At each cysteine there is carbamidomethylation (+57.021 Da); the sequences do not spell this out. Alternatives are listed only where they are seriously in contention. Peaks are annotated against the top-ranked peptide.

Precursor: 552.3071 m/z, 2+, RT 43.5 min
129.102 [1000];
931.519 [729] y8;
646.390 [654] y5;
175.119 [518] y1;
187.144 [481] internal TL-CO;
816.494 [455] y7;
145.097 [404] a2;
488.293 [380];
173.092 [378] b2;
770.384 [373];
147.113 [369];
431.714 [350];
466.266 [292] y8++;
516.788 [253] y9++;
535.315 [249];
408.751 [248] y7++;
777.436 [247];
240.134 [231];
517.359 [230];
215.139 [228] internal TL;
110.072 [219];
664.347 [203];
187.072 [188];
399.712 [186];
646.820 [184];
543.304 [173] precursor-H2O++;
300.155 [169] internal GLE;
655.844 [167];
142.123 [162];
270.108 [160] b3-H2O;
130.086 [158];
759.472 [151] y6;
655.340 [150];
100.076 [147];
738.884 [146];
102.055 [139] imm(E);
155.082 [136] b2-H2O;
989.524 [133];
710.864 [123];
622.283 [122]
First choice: ATDGLETLKR
Conf.: secure
PTMs: none | Formula: C46H82N14O17 | Precursor error: +1.3 ppm | Bond coverage: 6 of 9 | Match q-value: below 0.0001 | Precursor neutral mass: 1102.600 Da | Residues whose order the peaks leave open: E6-K9

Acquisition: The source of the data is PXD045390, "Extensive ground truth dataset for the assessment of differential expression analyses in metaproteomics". The digestion used trypsin. Spectra were recorded on Orbitrap Exploris 480 using HCD fragmentation.